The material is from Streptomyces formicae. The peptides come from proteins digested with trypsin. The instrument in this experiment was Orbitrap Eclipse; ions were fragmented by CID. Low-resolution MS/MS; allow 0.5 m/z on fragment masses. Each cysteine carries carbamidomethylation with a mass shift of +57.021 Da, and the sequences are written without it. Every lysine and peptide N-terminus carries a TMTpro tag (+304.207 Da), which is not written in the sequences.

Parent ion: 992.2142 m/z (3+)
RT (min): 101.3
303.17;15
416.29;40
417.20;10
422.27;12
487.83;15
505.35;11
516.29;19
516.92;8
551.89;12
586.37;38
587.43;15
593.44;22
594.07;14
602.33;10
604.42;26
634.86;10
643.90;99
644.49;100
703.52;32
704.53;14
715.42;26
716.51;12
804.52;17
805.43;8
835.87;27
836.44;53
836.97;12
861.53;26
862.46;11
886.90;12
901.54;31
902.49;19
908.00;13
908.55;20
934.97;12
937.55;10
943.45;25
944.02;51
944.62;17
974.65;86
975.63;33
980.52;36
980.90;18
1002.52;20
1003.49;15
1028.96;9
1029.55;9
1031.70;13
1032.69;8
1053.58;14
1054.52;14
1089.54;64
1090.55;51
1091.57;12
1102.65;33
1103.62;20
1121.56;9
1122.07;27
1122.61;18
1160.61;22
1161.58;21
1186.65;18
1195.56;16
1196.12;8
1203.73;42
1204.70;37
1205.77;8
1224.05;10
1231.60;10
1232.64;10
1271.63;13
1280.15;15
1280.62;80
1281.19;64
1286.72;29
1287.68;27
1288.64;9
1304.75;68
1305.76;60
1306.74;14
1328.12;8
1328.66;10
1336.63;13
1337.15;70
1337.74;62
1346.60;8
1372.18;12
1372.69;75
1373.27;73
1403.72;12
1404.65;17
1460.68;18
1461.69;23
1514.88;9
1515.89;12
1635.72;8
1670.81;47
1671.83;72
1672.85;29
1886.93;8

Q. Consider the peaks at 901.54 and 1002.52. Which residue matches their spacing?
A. The difference is 100.98, which corresponds to threonine (T), residue mass 101.05.

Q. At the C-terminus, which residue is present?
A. It is arginine (R).

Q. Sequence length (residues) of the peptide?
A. It contains 28 residues.

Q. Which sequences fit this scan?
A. TVVVTGIGATTPLGGDAASTWEGLLAGR
Match confidence: confident

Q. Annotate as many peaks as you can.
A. 974.65 (b7) | 1280.62 (b24 2+) | 1372.69 (b26 2+) | 1337.15 (b25 2+) | 1304.75 (b11) | 1089.54 (y10) | 1305.76 (b11 M+1) | 944.02 (b18 2+) | 1090.55 (y10 M+1) | 1670.81 (y17) | 1203.73 (b10) | 416.29 (y4) | 586.37 (y6) | 1204.70 (b10 M+1) | 1102.65 (b9) | 975.63 (b7 M+1) | 703.52 (b4) | 901.54 (y8) | 1286.72 (b11-H2O) | 835.87 (y17 2+) | 1287.68 (b11-H2O M+1) | 861.53 (b6) | 604.42 (b3) | 715.42 (y7) | 1160.61 (y11) | 1103.62 (b9 M+1) | 1002.52 (y9) | 902.49 (y8 M+1) | 1460.68 (y15) | 804.52 (b5) | 1003.49 (y9 M+1) | 303.17 (y3) | 587.43 (y6 M+1) | 704.53 (b4 M+1) | 1031.70 (b8) | 908.00 (b17 2+) | 716.51 (y7 M+1) | 1403.72 (y14) | 886.90 (y18 2+) | 505.35 (b2) | 862.46 (b6 M+1) | 417.20 (y4 M+1) | 1328.66 (y13-H2O) | 1231.60 (y12) | 1232.64 (y12 M+1) | 1514.88 (b13) | 1346.60 (y13) | 805.43 (b5 M+1) | 1032.69 (b8 M+1)

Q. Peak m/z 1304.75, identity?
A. The m/z 1304.75 peak is b11, meaning the first 11 residues (TVVVTGIGATT), charge 1+.

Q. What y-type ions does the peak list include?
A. y3, y4, y6, y7, y8, y9, y10, y11, y12, y13, y14, y15, y17 and y18.